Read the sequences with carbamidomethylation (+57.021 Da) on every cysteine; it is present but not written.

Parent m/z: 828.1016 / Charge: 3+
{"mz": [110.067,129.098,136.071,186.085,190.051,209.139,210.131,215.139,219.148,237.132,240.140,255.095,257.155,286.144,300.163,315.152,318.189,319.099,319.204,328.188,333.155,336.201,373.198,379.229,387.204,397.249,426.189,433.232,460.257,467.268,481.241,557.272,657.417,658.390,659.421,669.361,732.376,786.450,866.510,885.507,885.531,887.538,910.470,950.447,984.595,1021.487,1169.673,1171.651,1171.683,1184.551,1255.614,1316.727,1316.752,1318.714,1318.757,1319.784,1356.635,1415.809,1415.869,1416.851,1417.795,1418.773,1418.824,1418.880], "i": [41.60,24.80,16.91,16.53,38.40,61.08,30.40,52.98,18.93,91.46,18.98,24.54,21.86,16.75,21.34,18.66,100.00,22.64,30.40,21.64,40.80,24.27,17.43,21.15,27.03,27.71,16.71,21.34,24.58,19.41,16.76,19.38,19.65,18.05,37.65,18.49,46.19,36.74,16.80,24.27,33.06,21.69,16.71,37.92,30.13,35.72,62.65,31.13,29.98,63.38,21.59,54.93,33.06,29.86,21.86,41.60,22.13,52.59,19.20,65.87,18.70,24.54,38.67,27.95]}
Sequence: TLLSIGGGIADKTAYASMASNPTSR (probable)
PTMs: none; Elemental formula: C105H176N30O37S; Precursor error: +11.9 ppm; Share of listed intensity explained: 16%
Ion assignments:
215.139 → b2+
397.249 → b4-H2O+
460.257 → y4+
557.272 → y5-NH3+
732.376 → y7+
950.447 → y9+
1021.487 → y10+
1184.551 → y11+
1356.635 → y13+

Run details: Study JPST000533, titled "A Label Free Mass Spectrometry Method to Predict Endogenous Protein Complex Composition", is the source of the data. This one is from Arabidopsis thaliana. Digest: trypsin.